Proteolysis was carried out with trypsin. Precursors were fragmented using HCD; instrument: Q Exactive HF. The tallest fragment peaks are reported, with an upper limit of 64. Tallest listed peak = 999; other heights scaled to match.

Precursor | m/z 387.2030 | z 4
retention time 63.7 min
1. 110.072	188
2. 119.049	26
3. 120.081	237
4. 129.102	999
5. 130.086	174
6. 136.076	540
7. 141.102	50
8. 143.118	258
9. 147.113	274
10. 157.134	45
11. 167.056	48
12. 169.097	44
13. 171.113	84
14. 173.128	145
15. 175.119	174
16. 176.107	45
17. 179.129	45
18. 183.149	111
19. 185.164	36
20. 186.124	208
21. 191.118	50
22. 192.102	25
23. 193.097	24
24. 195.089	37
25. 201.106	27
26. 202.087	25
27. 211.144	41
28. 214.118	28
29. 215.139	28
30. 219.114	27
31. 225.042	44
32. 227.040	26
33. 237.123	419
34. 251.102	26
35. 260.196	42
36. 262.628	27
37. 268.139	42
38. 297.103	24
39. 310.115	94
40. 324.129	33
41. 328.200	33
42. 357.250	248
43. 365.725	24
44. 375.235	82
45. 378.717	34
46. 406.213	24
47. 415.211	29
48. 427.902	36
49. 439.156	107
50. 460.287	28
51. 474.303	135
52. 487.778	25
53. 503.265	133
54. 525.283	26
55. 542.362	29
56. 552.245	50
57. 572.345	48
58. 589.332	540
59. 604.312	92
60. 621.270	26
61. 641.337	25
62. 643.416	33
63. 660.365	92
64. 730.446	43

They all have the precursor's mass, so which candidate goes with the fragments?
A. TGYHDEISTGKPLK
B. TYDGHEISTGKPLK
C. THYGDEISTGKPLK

Candidate B: TYDGHEISTGKPLK. Matches (b and y ions) = 9 for A, 11 for B and 9 for C.

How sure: 99%
Fragment assignments: [(147.113, "y1+"), (260.196, "y2+"), (357.250, "y3+"), (179.129, "y3++"), (542.362, "y5+"), (643.416, "y6+"), (215.139, "y6+++"), (730.446, "y7+"), (365.725, "y7++"), (641.337, "y12++"), (427.902, "y12+++"), (129.102, "y1-H2O+"), (130.086, "y1-NH3+"), (237.123, "a2+"), (310.115, "DGH internal"), (324.129, "GHE internal"), (439.156, "DGHE internal"), (110.072, "Imm-H"), (136.076, "Imm-Y")]